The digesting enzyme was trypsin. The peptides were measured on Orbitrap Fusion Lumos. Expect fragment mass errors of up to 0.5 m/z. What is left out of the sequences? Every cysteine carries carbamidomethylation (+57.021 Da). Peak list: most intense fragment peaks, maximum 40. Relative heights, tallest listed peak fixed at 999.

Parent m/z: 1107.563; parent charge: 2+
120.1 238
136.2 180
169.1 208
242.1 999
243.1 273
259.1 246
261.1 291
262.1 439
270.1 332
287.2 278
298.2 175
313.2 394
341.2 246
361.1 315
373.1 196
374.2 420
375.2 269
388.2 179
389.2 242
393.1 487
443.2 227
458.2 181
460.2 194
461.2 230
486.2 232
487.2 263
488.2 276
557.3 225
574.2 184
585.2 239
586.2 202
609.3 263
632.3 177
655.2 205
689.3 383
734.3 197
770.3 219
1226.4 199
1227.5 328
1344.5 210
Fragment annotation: b(3) at 242.1, y(3) at 393.1, y(2) at 262.1, a(4) at 313.2, b(5) at 488.2, b(4) at 341.2, b(6)-NH3 at 585.2, immonium F at 120.1, y(6) or b(8) at 770.3, y(5) at 655.2, a(5) at 460.2, a(6) at 574.2, immonium Y at 136.2
Possible peptides:
1. AGLVFNPATPLSYLDYVMDK, probability 90%
Modifications: none
Elemental formula: C103H156N22O30S
Intensity explained: 39%
Cleavages seen: 6 of 19
Residues whose order the peaks leave open: A1-L3, N6-D15, Y16-V17, D19-K20